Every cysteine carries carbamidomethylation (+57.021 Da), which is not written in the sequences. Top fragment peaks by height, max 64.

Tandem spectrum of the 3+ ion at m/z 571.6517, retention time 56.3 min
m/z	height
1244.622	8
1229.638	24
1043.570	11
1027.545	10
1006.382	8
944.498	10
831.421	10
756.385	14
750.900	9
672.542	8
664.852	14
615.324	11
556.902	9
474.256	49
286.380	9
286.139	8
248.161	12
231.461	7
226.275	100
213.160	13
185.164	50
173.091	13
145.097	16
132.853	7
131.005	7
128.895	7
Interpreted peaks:
248.16	y2
474.26	y4
831.42	y7
944.50	y8
1043.57	y9
1229.64	y11
615.32	y11++
664.85	y12++
750.90	y14++
213.16	b2
286.14	y5-H2O++
185.16	a2
145.10	int(TA-CO)
173.09	int(TA)
ID: LVTAVGEVINKDPETK [firm, 99%]
Modifications: none
Molecular formula: C75H129N19O26
Calculated monoisotopic mass: 1711.9356 Da
Precursor neutral mass: 1711.933 Da
Order not fixed by the main ion series: L1-V2, T3-A4, G6-E7, N10-D12, P13-E14, T15-K16

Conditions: The study's record names Synechocystis sp. PCC 6803 and Chlamydomonas reinhardtii. Recorded for this sample: extract: co-immunoprecipitation eluate, in-gel trypsin digest. Proteolytic enzyme: trypsin. Fragmentation = HCD.